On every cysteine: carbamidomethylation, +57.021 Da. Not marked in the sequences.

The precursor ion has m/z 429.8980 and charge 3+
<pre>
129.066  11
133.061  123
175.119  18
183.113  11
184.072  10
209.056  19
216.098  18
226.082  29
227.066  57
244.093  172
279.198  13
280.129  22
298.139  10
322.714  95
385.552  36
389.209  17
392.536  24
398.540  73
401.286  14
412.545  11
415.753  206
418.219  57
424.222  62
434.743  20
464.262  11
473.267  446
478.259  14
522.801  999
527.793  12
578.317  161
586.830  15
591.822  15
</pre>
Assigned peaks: 175.12 -> y(1); 401.29 -> y(3); 279.20 -> y(4)²⁺; 322.71 -> y(5)²⁺; 415.75 -> y(6)²⁺; 473.27 -> y(7)²⁺; 522.80 -> y(8)²⁺; 586.83 -> y(9)²⁺; 244.09 -> b(2); 464.26 -> y(7)-H2O²⁺; 578.32 -> y(9)-NH3²⁺; 226.08 -> b(2)-H2O; 227.07 -> b(2)-NH3; 216.10 -> a(2); 424.22 -> p-NH3³⁺
Possible identities:
1. DQVDWSRLLR, probability 99%
PTMs: none
Theoretical neutral mass: 1286.6731 Da
Precursor error: -0.7 ppm
Matched intensity: 83%
Neutral mass: 1286.672 Da

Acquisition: The sample: run type: standard. Peptide fragmentation: HCD. The sample consists of synthetic peptides.